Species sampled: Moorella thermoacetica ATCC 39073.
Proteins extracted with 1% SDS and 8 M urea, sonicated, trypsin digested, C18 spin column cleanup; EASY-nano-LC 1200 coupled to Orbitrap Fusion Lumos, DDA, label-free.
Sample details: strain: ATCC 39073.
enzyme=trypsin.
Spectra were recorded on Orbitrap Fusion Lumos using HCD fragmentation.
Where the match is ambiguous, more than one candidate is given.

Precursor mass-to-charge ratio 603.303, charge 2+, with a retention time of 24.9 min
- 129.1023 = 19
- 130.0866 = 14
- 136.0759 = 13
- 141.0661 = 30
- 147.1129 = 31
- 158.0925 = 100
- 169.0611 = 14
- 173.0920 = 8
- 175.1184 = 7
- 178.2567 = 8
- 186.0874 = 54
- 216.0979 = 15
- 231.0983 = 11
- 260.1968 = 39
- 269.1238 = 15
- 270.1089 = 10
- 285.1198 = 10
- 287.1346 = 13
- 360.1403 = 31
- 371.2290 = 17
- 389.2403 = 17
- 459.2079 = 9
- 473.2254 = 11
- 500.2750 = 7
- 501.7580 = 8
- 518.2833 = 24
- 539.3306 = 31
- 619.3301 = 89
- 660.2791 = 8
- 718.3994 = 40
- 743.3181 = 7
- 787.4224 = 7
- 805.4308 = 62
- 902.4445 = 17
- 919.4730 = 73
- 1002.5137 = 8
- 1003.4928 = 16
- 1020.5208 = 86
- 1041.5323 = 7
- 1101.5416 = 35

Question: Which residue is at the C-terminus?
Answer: Residue: lysine (K).

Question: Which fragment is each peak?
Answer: {"y1": 147.1129, "y2": 260.1968, "y3": 389.2403, "y4": 518.2833, "y5": 619.3301, "y6": 718.3994, "y7": 805.4308, "y8": 919.4730, "y9": 1020.5208, "b2": 186.0874, "b3": 287.1346, "y1-18": 129.1023, "y1-17": 130.0866, "y3-18": 371.2290, "y4-18": 500.2750, "y7-18": 787.4224, "y8-17": 902.4445, "y9-18": 1002.5137, "y9-17": 1003.4928, "y9-18(2+)": 501.7580, "b2-17": 169.0611, "b3-18": 269.1238, "b3-17": 270.1089, "a2": 158.0925, "internal AT": 173.0920, "internal TN": 216.0979, "internal TE": 231.0983, "internal TEE": 360.1403, "internal VTEE": 459.2079, "internal TEEI": 473.2254}

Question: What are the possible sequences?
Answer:
1) NATNSVTEEIK (very strong, 99%)

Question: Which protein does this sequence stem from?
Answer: Sec-independent protein translocase protein TatA (tatA, Q2RIZ7), residues 41 to 51; it is shared, with other genes numbering 1.

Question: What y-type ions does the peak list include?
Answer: y1, y2, y3, y4, y5, y6, y7, y8 and y9.